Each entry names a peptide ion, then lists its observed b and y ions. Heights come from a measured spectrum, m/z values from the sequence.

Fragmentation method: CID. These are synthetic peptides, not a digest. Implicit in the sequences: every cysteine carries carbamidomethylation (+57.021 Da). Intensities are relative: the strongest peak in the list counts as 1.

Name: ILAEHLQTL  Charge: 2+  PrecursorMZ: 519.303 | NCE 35
mz:227.18 int:0.38 = b2, mz:233.15 int:0.51 = y2, mz:298.21 int:0.04 = b3, mz:361.21 int:0.04 = y3, mz:403.23 int:0.04 = b7++,
mz:406.22 int:0.02 = y7++, mz:427.26 int:0.03 = b4, mz:453.76 int:0.49 = b8++, mz:462.76 int:0.05 = y8++, mz:474.29 int:0.03 = y4,
mz:564.31 int:0.07 = b5, mz:611.35 int:0.05 = y5, mz:677.40 int:0.15 = b6, mz:740.39 int:0.07 = y6, mz:805.46 int:1.00 = b7,
mz:811.43 int:0.97 = y7, mz:906.50 int:0.25 = b8, mz:924.51 int:0.10 = y8

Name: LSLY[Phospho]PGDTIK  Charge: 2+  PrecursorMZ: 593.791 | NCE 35
mz:201.12 int:0.02 = b2, mz:314.21 int:0.02 = b3, mz:361.24 int:0.04 = y3, mz:493.73 int:0.65 = y8++, mz:533.29 int:0.01 = y5,
mz:537.25 int:0.21 = y9++, mz:557.24 int:0.63 = b4, mz:630.35 int:1.00 = y6, mz:826.34 int:0.03 = b7, mz:873.38 int:0.24 = y7,
mz:986.46 int:0.15 = y8, mz:1040.47 int:0.01 = b9, mz:1073.49 int:0.03 = y9

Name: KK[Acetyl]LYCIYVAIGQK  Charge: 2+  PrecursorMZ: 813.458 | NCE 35
mz:275.17 int:0.02 = y2, mz:299.21 int:0.13 = b2, mz:332.19 int:0.30 = y3, mz:412.29 int:0.11 = b3, mz:445.28 int:0.21 = y4,
mz:446.27 int:0.02 = y8++, mz:506.27 int:0.03 = b7++, mz:516.31 int:0.43 = y5, mz:555.80 int:0.07 = b8++, mz:575.36 int:0.15 = b4,
mz:591.32 int:0.06 = b9++, mz:615.38 int:0.19 = y6, mz:647.87 int:0.03 = b10++, mz:664.36 int:0.01 = y11++, mz:676.38 int:0.02 = b11++,
mz:735.39 int:0.10 = b5, mz:740.41 int:0.05 = b12++, mz:749.41 int:0.50 = y12++, mz:778.45 int:0.50 = y7, mz:848.47 int:0.23 = b6,
mz:891.53 int:0.25 = y8, mz:1011.53 int:0.18 = b7, mz:1051.56 int:0.65 = y9, mz:1110.60 int:0.42 = b8, mz:1181.64 int:0.38 = b9,
mz:1214.62 int:1.00 = y10, mz:1294.72 int:0.55 = b10, mz:1327.71 int:0.89 = y11, mz:1351.74 int:0.12 = b11, mz:1479.80 int:0.10 = b12,
mz:1497.81 int:0.35 = y12

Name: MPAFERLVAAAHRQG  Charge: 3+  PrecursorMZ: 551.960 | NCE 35
mz:180.60 int:0.01 = y3++, mz:229.10 int:0.02 = b2, mz:249.13 int:0.03 = y4++, mz:284.65 int:0.02 = y5++, mz:300.14 int:0.03 = b3,
mz:320.17 int:0.02 = y6++, mz:355.69 int:0.05 = y7++, mz:360.20 int:0.03 = y3, mz:366.68 int:0.01 = b6++, mz:405.22 int:0.02 = y8++,
mz:423.22 int:0.04 = b7++, mz:447.21 int:0.02 = b4, mz:461.76 int:0.01 = y9++, mz:472.75 int:0.08 = b8++, mz:497.26 int:0.09 = y4,
mz:508.27 int:1.00 = b9++, mz:539.82 int:0.05 = y10++, mz:543.79 int:0.10 = b10++, mz:568.30 int:0.07 = y5, mz:579.31 int:0.01 = b11++,
mz:604.34 int:0.07 = y11++, mz:639.33 int:0.06 = y6, mz:647.84 int:0.02 = b12++, mz:677.87 int:0.20 = y12++, mz:710.37 int:0.11 = y7,
mz:713.39 int:0.44 = y13++, mz:725.89 int:0.02 = b13++, mz:732.35 int:0.05 = b6, mz:761.92 int:0.98 = y14++, mz:789.92 int:0.01 = b14++,
mz:809.44 int:0.01 = y8, mz:845.43 int:0.02 = b7, mz:944.50 int:0.02 = b8

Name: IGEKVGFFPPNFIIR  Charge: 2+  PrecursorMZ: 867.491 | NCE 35
mz:300.16 int:0.03 = b3, mz:401.29 int:0.01 = y3, mz:428.25 int:0.08 = b4, mz:527.32 int:0.18 = b5, mz:548.36 int:0.02 = y4,
mz:584.34 int:0.05 = b6, mz:662.40 int:0.01 = y5, mz:717.92 int:0.14 = y12++, mz:723.89 int:0.02 = b13++, mz:731.41 int:0.26 = b7,
mz:759.45 int:0.07 = y6, mz:780.43 int:0.01 = b14++, mz:782.44 int:0.04 = y13++, mz:810.95 int:0.03 = y14++, mz:856.50 int:1.00 = y7,
mz:878.48 int:0.31 = b8, mz:975.53 int:0.03 = b9, mz:1003.57 int:0.47 = y8, mz:1150.64 int:0.16 = y9, mz:1186.63 int:0.01 = b11,
mz:1207.66 int:0.73 = y10, mz:1306.73 int:0.24 = y11, mz:1333.69 int:0.01 = b12, mz:1446.78 int:0.01 = b13, mz:1559.86 int:0.04 = b14